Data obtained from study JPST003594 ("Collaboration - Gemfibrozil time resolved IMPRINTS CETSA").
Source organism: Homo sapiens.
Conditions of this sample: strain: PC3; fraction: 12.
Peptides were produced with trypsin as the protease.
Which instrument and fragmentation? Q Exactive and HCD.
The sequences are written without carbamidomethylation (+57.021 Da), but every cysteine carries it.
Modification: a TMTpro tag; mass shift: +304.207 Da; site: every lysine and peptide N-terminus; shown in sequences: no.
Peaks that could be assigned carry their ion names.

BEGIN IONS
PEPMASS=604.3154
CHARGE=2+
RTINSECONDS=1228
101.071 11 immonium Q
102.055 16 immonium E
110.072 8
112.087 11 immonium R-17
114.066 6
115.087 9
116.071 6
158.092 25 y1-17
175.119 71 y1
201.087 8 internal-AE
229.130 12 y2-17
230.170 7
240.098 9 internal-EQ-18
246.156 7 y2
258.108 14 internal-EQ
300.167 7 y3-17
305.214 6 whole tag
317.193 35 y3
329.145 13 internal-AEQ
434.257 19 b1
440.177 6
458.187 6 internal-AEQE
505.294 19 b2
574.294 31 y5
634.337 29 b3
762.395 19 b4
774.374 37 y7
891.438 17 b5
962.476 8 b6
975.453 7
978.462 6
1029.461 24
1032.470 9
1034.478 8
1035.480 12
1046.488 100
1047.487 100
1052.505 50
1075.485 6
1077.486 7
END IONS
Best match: EAEQEAAR, 99%
Modifications: only the fixed ones
Formula: C43[13C]7H83N13[15N]2O19
Mass error: -0.2 ppm
Matched intensity: 54%
Bonds covered: 7 of 7
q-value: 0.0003
From protein: Plectin (PLEC, Q15149)
Location: 2278-2285
Protein's organism: Homo sapiens
Precursor neutral mass: 1206.616 Da
Residues whose order the peaks leave open: none